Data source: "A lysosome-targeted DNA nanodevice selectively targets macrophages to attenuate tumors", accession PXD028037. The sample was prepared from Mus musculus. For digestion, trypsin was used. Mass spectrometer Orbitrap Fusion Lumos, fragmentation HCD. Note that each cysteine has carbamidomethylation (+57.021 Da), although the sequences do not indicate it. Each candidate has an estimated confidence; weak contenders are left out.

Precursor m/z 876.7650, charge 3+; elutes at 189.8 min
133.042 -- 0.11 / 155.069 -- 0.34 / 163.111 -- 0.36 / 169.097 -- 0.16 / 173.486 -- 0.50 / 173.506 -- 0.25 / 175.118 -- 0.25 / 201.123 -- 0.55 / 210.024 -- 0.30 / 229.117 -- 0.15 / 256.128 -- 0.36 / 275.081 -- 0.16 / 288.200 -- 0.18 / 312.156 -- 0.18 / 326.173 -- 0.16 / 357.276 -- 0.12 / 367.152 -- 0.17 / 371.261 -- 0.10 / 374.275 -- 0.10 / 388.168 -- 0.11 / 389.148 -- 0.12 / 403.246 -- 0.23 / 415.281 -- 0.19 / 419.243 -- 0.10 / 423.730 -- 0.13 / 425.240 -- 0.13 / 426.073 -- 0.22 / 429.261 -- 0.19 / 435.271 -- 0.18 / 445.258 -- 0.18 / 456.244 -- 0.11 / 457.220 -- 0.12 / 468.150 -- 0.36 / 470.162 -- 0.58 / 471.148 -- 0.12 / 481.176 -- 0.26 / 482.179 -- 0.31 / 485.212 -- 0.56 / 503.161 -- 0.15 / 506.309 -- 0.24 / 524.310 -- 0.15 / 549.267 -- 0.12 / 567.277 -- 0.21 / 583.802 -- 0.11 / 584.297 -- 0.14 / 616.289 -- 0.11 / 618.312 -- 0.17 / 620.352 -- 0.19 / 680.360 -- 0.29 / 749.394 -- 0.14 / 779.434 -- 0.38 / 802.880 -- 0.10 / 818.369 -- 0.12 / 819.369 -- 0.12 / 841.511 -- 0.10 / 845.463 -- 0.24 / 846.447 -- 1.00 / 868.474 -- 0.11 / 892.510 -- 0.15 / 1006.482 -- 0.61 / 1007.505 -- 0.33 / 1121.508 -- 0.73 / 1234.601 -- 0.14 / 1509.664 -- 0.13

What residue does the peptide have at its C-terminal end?
The residue is arginine (R).

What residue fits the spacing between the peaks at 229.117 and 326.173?
The match is proline (P): gap 97.056, residue mass 97.053.

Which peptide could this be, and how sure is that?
{"DLPASPVDLVINCLDCPENAFLR": 0.99}

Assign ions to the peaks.
846.447: y7; 1121.508: y9; 1006.482: y8; 201.123: a2; 256.128: internal-PAS; 680.360: b7; 175.118: y1; 506.309: y4; 567.277: internal-PASPVD; 620.352: y5; 435.271: y3; 312.156: internal-PVD; 288.200: y2; 326.173: b3; 229.117: b2; 524.310: internal-PVDLV; 749.394: y6; 1234.601: y10; 423.730: y7++; 425.240: internal-PVDL; 389.148: internal-CLD; 133.042: imm(C(cam)); 388.168: internal-INC